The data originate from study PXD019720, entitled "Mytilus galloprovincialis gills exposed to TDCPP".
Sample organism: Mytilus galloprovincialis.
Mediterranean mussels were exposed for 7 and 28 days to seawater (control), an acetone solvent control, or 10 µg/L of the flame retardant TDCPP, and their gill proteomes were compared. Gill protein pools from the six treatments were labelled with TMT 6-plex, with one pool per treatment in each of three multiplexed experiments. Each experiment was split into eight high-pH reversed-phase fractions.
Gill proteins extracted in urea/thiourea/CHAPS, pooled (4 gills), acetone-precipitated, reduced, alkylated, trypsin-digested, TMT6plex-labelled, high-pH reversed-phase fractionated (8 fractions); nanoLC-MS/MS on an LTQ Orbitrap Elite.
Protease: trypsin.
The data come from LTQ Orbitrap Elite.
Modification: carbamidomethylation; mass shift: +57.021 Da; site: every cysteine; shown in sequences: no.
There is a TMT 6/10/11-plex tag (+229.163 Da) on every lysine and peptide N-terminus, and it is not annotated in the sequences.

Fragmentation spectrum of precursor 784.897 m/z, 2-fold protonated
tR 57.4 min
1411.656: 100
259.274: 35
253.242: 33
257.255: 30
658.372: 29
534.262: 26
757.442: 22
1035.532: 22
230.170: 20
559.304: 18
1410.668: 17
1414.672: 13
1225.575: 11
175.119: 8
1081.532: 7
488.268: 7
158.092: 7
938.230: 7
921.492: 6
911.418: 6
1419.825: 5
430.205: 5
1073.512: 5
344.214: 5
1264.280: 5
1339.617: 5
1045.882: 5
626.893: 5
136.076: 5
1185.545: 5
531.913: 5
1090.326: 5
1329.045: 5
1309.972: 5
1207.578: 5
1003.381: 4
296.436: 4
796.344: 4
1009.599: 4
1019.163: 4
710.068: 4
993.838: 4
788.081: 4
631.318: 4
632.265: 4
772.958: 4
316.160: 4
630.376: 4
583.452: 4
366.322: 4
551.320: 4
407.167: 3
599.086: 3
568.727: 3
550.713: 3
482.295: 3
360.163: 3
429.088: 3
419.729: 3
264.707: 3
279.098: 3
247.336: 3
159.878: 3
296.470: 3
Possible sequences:
1. NSGAVVYDSNTGR (very high, 99%)
Mods: only the fixed ones
Molecular formula: C62[13C]4H106N19[15N]O24
Calculated monoisotopic mass: 1567.7793 Da
Bond coverage: 7 of 12
Protein's organism: Mytilus galloprovincialis
Neutral mass: 1567.779 Da
Order taken from the database: S2-G3, Y7-D8, S9-G12
Ions assigned:
* 658.372 = b(5)
* 534.262 = y(5)
* 757.442 = b(6)
* 1035.532 = b(8)
* 230.170 = intact tag
* 559.304 = b(4)
* 1225.575 = y(12)
* 175.119 = y(1)
* 1081.532 = y(10)
* 488.268 = b(3)
* 158.092 = y(1)-17
* 911.418 = y(8)
* 430.205 = y(4)-17
* 344.214 = b(1)
* 136.076 = Imm-Y
* 1207.578 = y(12)-18
* 632.265 = y(6)-17
* 316.160 = y(3)-17
* 630.376 = a(5)